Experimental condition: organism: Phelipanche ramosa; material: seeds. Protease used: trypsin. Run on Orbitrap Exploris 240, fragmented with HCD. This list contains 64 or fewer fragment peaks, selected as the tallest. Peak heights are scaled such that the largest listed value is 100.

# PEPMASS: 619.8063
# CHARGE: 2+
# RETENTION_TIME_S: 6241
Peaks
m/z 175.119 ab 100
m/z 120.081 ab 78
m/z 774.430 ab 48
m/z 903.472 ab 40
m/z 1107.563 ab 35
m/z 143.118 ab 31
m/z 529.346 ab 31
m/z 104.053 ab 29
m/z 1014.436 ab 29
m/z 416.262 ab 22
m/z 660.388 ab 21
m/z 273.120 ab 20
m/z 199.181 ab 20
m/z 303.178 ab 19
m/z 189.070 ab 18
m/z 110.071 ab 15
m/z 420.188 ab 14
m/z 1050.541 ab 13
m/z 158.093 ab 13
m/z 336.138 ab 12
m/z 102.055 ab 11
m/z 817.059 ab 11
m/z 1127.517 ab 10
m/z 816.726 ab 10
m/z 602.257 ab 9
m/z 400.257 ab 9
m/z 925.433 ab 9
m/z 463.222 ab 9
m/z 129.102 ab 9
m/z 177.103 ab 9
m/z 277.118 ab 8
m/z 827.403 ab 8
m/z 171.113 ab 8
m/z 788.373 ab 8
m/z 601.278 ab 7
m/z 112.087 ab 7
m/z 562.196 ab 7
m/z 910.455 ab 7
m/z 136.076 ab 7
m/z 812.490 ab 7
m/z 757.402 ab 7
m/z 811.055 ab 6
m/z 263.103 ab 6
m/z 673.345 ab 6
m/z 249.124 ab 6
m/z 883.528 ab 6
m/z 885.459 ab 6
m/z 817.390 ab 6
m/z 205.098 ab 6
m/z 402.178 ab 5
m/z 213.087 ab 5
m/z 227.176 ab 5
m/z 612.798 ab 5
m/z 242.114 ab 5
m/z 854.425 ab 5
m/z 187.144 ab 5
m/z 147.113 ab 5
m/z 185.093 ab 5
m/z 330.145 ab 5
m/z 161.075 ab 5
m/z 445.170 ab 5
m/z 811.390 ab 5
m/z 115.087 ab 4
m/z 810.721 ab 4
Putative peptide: MGFENMLIQR
How sure: very strong
Elemental formula: C53H87N15O15S2 | Backbone bonds with an ion: 9 of 9 | Residues whose order the peaks leave open: none
Ion assignments: 175.119 y1; 120.081 immonium F; 774.430 y6; 903.472 y7; 1107.563 y9; 529.346 y4; 104.053 immonium M; 416.262 y3; 660.388 y5; 199.181 int LI-CO; 303.178 y2; 189.070 b2; 1050.541 y8; 158.093 y1-NH3; 336.138 b3; 102.055 immonium E; 177.103 int GF-CO; 277.118 int FE; 112.087 immonium R-NH3; 562.196 b5-NH3; 757.402 y6-NH3; 249.124 int FE-CO; 885.459 y7-H2O; 205.098 int GF; 227.176 int LI; 161.075 a2